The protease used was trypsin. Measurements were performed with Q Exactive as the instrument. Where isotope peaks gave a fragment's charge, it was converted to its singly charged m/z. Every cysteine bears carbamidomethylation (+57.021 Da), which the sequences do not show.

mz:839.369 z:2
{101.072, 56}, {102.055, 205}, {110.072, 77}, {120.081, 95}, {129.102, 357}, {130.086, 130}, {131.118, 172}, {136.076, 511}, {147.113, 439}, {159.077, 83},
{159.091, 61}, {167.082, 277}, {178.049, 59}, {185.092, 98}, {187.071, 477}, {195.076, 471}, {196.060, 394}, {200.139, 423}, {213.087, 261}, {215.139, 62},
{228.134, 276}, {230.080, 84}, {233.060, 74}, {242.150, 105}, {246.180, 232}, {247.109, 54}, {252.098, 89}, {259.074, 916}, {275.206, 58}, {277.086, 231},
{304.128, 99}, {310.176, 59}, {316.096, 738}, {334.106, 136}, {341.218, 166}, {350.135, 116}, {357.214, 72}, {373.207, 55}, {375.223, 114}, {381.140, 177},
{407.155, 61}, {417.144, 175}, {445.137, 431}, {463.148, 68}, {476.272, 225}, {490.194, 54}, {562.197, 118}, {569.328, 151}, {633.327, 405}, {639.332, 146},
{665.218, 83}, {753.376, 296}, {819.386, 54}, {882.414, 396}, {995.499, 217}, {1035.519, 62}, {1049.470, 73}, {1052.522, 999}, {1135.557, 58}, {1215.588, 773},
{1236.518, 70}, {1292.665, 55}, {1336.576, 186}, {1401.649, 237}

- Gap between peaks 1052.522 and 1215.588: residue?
  The two peaks differ by 163.066; this matches tyrosine (Y), residue mass 163.063.

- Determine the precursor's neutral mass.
  Using (m/z − 1.00728) × 2, the mass is 1676.723 Da.

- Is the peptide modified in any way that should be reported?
  Yes, it has oxidation on M2.

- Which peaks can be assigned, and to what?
  102.055 is a1, 129.102 is y1-H2O, 130.086 is y1-NH3, 136.076 is imm(Y), 147.113 is y1, 159.077 is internal GE-CO, 187.071 is internal GE, 213.087 is b2-CH4SO, 246.180 is y2, 259.074 is b2-H2O, 277.086 is b2, 316.096 is b3-H2O, 334.106 is b3, 350.135 is internal GEY, 357.214 is y3-H2O, 375.223 is y3, 407.155 is internal ENY, 445.137 is b4-H2O, 463.148 is b4, 476.272 is y4, 639.332 is y5, 665.218 is b6-H2O, 753.376 is y6, 882.414 is y7, 995.499 is y8, 1052.522 is y9, 1215.588 is y10, 1401.649 is y12

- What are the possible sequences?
  1. EM(+15.99)GEYGLENYTEVK | 0.99

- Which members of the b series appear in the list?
  b2, b3 and b4.

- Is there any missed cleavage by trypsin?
  No missed cleavages.

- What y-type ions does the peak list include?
  y1, y2, y3, y4, y5, y6, y7, y8, y9, y10 and y12.

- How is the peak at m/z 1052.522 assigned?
  Peak m/z 1052.522 -> y9: the last 9 residues (GLENYTEVK), charge 1+.